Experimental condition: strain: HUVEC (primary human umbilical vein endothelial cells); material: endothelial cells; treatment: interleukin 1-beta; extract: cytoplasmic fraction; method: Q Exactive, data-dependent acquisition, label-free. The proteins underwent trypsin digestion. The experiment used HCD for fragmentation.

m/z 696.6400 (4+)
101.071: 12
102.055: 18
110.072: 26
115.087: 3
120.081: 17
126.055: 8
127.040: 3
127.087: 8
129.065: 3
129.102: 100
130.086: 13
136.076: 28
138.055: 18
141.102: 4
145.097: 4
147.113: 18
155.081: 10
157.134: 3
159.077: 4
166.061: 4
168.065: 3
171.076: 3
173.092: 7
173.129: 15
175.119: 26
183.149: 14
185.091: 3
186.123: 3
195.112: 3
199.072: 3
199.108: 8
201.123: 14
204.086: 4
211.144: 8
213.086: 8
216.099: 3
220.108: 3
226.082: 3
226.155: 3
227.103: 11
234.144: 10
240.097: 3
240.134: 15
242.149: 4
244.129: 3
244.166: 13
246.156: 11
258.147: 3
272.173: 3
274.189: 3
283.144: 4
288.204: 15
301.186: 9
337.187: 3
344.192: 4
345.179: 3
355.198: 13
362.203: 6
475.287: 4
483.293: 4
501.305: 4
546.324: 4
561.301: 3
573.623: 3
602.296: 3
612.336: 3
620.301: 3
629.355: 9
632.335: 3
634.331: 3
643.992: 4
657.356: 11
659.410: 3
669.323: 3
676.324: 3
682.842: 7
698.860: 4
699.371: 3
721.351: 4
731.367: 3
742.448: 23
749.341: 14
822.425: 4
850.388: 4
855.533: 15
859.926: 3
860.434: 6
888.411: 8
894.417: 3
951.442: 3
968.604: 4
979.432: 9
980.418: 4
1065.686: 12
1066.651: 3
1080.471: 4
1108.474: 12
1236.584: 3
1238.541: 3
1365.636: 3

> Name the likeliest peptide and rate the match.
TRTSSSETEEKKPEKPLILQSLGPK, probable

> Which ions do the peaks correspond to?
129.102 [y1-H2O+], 742.448 [y7+], 147.113 [y1+], 102.055 [imm(E)], 855.533 [y8+], 240.134 [internal SLG-H2O], 749.341 [b7+], 130.086 [y1-NH3+], 244.166 [y2+], 355.198 [internal KPE], 101.071 [imm(Q)], 1065.686 [y10+], 1108.474 [b10+], 979.432 [b9+], 629.355 [y6+], 301.186 [y3+], 682.842 [b12++], 860.434 [b15++ isotope], 242.149 [y5-H2O++], 501.305 [y5+], 721.351 [a7+], 483.293 [y5-H2O+], 968.604 [y9+], 850.388 [b8+], 226.155 [y2-H2O+], 859.926 [b15++], 1236.584 [b11+], 258.147 [internal SLG], 337.187 [internal KPE-H2O], 951.442 [a9+], 612.336 [y6-NH3+], 573.623 [b15+++], 620.301 [b6+], 731.367 [b13++], 602.296 [b6-H2O+]

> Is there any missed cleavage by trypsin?
missed=2; after R2 and K11.

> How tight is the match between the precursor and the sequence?
We calculate m/z 696.6342, so the error is +8.3 ppm.

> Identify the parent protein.
CD2-associated protein (CD2AP, Q9Y5K6), residues 229 to 253.